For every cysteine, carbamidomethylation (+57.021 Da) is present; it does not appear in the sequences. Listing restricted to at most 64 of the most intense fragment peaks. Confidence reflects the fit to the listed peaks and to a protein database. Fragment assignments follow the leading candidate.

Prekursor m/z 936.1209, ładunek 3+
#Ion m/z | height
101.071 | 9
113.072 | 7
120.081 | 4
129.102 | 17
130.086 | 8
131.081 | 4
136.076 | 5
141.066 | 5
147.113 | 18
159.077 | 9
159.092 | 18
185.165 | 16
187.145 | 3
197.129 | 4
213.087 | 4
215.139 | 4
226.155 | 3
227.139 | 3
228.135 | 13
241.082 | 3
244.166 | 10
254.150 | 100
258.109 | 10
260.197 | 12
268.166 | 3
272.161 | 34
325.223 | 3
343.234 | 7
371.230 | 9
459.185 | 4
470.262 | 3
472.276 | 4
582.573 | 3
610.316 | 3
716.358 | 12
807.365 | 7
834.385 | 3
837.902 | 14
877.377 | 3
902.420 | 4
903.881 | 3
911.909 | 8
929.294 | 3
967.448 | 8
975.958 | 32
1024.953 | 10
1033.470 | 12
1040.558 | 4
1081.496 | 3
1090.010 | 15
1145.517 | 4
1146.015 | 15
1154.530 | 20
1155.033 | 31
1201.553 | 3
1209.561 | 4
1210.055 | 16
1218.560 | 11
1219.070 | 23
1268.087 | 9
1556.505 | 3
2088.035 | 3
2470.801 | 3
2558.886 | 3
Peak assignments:
m/z 254.15: b3-H2O
m/z 272.16: b3
m/z 975.96: y16²⁺
m/z 1155.03: y19²⁺ iso1
m/z 1219.07: y20²⁺ iso1
m/z 1154.53: y19²⁺
m/z 147.11: y1
m/z 129.10: y1-H2O
m/z 1210.06: y20-NH3²⁺
m/z 1090.01: y18²⁺
m/z 1146.02: y19-NH3²⁺
m/z 837.90: y14²⁺
m/z 228.14: int(VQ)
m/z 716.36: y12²⁺
m/z 260.20: y2
m/z 1033.47: y17²⁺
m/z 1218.56: y20²⁺
m/z 244.17: a3
m/z 258.11: int(QE)
m/z 1024.95: y17-NH3²⁺
m/z 371.23: b4
m/z 1268.09: y21²⁺
m/z 101.07: Imm-Q
m/z 159.08: b2
m/z 130.09: y1-NH3
m/z 967.45: y16-NH3²⁺
m/z 343.23: a4
m/z 141.07: b2-H2O
m/z 120.08: Imm-F
m/z 215.14: int(TL)
m/z 1209.56: b21²⁺
m/z 197.13: int(TL-H2O)
m/z 1145.52: b20²⁺
m/z 131.08: a2
m/z 902.42: y15²⁺
m/z 470.26: int(LVQE)
m/z 1201.55: y10-NH3
m/z 610.32: b6-H2O
m/z 1081.50: y18-NH3²⁺
m/z 187.15: int(TL-CO)
Rank 1: GTLVQELDFENEGRNAERCAQELK
Assignment confidence: 0.99
Next best: none found
Elemental formula: C116H188N36O43S
Calculated monoisotopic mass: 2805.3352 Da
Mass error: +2.0 ppm
Matched intensity: 82%
Order taken from the database: G1-T2, N11-E12, G13-A20

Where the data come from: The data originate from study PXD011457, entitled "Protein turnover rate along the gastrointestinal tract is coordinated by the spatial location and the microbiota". The sample was prepared from Mus musculus. Sample conditions: fraction: SAX fraction pH 3. Digestion of the proteins employed trypsin. Fragmented using HCD.